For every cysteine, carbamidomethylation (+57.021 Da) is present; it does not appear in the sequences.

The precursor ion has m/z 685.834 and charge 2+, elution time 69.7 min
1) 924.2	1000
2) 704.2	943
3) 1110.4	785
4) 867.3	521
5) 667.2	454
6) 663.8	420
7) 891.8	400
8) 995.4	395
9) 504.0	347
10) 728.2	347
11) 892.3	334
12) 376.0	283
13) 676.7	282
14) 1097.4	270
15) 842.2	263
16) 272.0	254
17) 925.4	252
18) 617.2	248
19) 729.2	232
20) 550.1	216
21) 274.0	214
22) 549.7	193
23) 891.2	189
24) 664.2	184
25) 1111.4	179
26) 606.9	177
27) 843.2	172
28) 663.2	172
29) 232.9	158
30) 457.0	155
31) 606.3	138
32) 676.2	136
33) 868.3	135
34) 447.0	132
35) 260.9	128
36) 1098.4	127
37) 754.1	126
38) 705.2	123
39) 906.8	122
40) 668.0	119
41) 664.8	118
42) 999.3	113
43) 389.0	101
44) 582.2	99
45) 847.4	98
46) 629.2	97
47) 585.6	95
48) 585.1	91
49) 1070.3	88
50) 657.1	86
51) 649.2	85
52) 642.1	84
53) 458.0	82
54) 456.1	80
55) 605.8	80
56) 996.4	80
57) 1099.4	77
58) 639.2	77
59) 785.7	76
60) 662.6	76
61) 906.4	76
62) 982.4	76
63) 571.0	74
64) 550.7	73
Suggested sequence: LFDAGYSLDDVR [high, 99%]
Mods: none | Formula: C61H91N15O21 | Theoretical neutral mass: 1369.6514 Da | Cleavages seen: 9 of 11 | Observed mass: 1369.653 Da | Residues the ladder does not order: L8-D9, V11-R12
Fragment assignments: b2 260.9, y2 274.0, b3 376.0, y3 389.0, b4 447.0, y4 or b5 504.0, y5 617.2, y11(2+) 629.2, a6 639.2, b6-H2O 649.2, b6 667.2, p-H2O(2+) 676.7, y6 704.2, y6 isotope 705.2, b7 754.1, y7 867.3, y7 isotope 868.3, y8-H2O 906.4, y8 924.2, y8 isotope 925.4, b9 982.4, y9 995.4, y9 isotope 996.4, b10 1097.4, b10 isotope 1098.4, y10 1110.4, y10 isotope 1111.4

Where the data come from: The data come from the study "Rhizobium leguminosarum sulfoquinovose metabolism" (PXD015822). The sample was prepared from Rhizobium cf. leguminosarum. Digested with trypsin. The spectra come from LTQ Orbitrap Elite, and fragmentation was by CID. Fragment tolerance: 0.5 m/z.